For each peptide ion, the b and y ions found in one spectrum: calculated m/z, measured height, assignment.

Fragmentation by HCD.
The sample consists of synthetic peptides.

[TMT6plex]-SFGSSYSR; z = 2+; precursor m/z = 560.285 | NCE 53
945.452 -> 3 b7
803.368 -> 5 y7
695.356 -> 13 b5
656.300 -> 12 y6
608.324 -> 49 b4
599.278 -> 4 y5
521.292 -> 58 b3
512.246 -> 7 y4
464.271 -> 44 b2
425.214 -> 5 y3
317.202 -> 74 b1
262.151 -> 20 y2
175.119 -> 100 y1

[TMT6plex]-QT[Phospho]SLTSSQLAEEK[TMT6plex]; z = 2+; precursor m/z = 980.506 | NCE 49
818.482 -> 8 y5
705.398 -> 21 y4
634.361 -> 18 y3
505.318 -> 44 y2
376.276 -> 67 y1
358.229 -> 100 b1

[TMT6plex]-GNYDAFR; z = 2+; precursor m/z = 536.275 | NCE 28
897.430 -> 15 b6
785.358 -> 2 y6
750.362 -> 27 b5
679.325 -> 90 b4
671.315 -> 1 y5
564.298 -> 4 b3
508.251 -> 2 y4
401.235 -> 4 b2
393.224 -> 100 y3
322.187 -> 2 y2
287.192 -> 2 b1
175.119 -> 30 y1

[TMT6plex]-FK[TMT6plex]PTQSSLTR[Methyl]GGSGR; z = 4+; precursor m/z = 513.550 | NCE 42
724.929 -> 8 b9 2+
674.405 -> 18 b8 2+
659.347 -> 83 y13 2+
626.360 -> 30 b14 3+
617.863 -> 53 b7 2+
610.821 -> 14 y12 2+
603.332 -> 6 y6
574.347 -> 36 b6 2+
560.297 -> 12 y11 2+
558.986 -> 25 y14 3+
530.831 -> 38 b5 2+
496.268 -> 20 y10 2+
466.802 -> 31 b4 2+
433.215 -> 100 y5
377.239 -> 29 b1
376.194 -> 18 y4
367.752 -> 60 b2 2+
232.140 -> 6 y2
175.119 -> 42 y1